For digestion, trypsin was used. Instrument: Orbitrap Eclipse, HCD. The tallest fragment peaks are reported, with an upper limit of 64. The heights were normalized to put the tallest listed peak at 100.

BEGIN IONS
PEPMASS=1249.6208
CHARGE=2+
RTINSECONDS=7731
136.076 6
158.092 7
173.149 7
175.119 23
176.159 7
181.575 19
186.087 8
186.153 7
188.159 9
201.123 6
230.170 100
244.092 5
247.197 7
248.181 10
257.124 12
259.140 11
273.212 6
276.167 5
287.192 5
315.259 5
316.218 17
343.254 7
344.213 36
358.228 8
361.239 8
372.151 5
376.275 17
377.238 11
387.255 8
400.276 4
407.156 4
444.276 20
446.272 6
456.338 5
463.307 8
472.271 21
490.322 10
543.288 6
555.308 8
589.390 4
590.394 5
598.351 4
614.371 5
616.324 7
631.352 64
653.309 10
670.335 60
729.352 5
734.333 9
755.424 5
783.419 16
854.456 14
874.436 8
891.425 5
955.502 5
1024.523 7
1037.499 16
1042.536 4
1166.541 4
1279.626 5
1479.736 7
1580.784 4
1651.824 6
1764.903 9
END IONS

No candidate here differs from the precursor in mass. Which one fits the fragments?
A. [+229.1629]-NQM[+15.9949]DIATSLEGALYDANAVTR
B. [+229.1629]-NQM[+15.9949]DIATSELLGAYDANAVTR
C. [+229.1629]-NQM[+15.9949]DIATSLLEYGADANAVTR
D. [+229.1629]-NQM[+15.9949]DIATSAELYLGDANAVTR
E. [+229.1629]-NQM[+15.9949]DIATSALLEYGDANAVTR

Candidate C. b and y ions matched to peaks: 12 for A, 12 for B, 15 for C, 11 for D and 11 for E.

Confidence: 99%
Peak identities: y1 at 175.12, y2 at 276.17, y4 at 446.27, y6 at 631.35, y9 at 874.44, y10 at 1037.50, y11 at 1166.54, y12 at 1279.63, y14 at 1479.74, y15 at 1580.78, y16 at 1651.82, y17 at 1764.90, b1 at 344.21, b2 at 472.27, b4 at 734.33, y1-17 at 158.09, y2-17 at 259.14, y5-17 at 543.29, y7-17 at 729.35, b3-64 at 555.31, b4-64 at 670.34, b5-64 at 783.42, b6-64 at 854.46, b7-64 at 955.50, b8-64 at 1042.54, a1 at 316.22, a2 at 444.28, int(GAD) at 244.09, int(ANA) at 257.12, int(ADAN) at 372.15, int(YGAD) at 407.16, imm. Y at 136.08, cleaved tag at 230.17